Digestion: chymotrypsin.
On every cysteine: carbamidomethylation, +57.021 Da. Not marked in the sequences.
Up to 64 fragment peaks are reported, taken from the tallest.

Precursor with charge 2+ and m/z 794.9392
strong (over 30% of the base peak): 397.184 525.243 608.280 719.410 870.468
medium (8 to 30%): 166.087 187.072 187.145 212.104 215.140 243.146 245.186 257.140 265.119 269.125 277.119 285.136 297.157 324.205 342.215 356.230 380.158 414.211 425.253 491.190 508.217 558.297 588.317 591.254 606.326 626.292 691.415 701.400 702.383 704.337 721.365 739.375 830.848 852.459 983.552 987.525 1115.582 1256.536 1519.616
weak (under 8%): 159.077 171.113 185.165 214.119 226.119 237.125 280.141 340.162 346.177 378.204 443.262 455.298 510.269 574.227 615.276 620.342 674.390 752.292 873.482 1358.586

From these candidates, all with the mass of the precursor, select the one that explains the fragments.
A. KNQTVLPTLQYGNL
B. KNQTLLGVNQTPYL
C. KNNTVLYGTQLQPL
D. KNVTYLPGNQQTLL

Option D: KNVTYLPGNQQTLL.

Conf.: secure
Peaks accounted for:
b2-NH3	226.119
b2	243.146
y2	245.186
internal PGN	269.125
b3-H2O	324.205
b3	342.215
internal TYL	378.204
internal PGNQ	397.184
b4-H2O	425.253
b4	443.262
internal PGNQQ	525.243
b10 2+	558.297
b5-H2O	588.317
b5	606.326
internal PGNQQT	626.292
a6	691.415
b6-H2O	701.400
b6-NH3	702.383
b6	719.410
y8-H2O	852.459
y8	870.468
b8	873.482
y9	983.552
b9	987.525
b10	1115.582